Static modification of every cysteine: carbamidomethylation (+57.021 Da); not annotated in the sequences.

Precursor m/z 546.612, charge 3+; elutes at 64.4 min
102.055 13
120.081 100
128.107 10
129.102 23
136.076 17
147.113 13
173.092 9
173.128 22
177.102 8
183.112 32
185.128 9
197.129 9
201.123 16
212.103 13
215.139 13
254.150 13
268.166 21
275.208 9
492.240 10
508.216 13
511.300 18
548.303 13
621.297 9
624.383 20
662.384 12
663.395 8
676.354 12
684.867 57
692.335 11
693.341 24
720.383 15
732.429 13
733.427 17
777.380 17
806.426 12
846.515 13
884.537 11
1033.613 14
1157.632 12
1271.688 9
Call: ELETFIKN[+0.9840]GIESTR, speculative or TGEENYVLDLQTKK, speculative
More than one sequence is compatible with the scan.
Fragment annotation under the best match: 120.081 = imm. F, 777.380 = y(7), 215.139 = a(2), 102.055 = a(1), 492.240 = y(4)

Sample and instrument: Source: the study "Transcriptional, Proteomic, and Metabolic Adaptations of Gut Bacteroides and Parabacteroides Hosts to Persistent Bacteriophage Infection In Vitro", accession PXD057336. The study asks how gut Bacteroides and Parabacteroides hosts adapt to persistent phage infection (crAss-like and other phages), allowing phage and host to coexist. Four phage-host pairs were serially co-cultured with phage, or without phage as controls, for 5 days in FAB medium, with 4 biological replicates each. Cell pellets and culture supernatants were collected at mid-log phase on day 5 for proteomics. The proteins underwent trypsin digestion. Mass spectrometer Orbitrap Exploris 480, fragmentation HCD.